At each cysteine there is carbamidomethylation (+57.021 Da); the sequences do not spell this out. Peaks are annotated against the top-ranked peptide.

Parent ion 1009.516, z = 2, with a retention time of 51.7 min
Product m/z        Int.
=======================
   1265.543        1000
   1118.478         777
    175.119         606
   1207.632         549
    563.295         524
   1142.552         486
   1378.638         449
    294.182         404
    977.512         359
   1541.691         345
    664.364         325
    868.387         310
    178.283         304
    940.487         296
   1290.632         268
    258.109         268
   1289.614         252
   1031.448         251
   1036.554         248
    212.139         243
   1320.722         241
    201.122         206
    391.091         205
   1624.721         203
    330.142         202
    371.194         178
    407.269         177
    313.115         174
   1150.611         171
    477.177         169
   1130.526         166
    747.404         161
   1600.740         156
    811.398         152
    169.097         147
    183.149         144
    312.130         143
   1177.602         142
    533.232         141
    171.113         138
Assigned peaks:
y2 +FK: 294.182
y3 +L: 407.269
y5 +QE: 664.364
y9: 1036.554
y10 +N: 1150.611
y11 +G: 1207.632
y12 +I: 1320.722
b7: 811.398
b2-CH4SO: 212.139
b5-H2O: 533.232
b7-CH4SO: 747.404
int(IQE): 371.194
Possible identities:
#1 KM(ox)SSTFIGNSTAIQELFK, good
Chemical formula: C89H144N22O29S
Monoisotopic mass: 2017.0190 Da
Bond coverage: 7 of 17
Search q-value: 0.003
Precursor neutral mass: 2017.017 Da
Cleavage: one end was not made by the enzyme
Order not fixed by the main ion series: K1-F6, S10-I13, Q14-E15, F17-K18

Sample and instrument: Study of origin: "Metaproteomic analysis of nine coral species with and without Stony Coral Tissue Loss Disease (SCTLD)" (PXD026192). Conditions of this sample: organism: Meandrina meandrites; material: coral nubbin (tissue with skeleton). Cleaved with trypsin. Which instrument? Orbitrap Fusion Lumos.